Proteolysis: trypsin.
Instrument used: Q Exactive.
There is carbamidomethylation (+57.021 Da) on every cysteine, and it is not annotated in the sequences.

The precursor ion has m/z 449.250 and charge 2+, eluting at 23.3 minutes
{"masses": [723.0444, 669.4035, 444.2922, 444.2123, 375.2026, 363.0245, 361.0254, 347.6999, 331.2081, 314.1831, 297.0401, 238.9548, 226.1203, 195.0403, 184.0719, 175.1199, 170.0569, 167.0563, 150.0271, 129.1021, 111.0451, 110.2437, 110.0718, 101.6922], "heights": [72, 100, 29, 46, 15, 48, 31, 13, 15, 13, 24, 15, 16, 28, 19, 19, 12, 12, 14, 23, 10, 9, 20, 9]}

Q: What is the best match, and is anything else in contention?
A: NNPQLGVR
Chance of being right: 98%

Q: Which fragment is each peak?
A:
| m/z | ion |
|---|---|
| 175.1199 | y1 |
| 331.2081 | y3 |
| 444.2922 | y4 |
| 669.4035 | y6 |
| 314.1831 | y3-NH3 |

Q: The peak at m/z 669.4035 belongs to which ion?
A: The signal at m/z 669.4035 corresponds to y6, namely the last 6 residues (PQLGVR), charge 1+.

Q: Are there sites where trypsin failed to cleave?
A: No.

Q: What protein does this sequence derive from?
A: UDP-N-acetylglucosamine 2-epimerase (HMPREF9195_00269, A0AA87NU67, Treponema medium), residues 25 to 32.

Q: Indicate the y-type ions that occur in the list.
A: y1, y3, y4 and y6.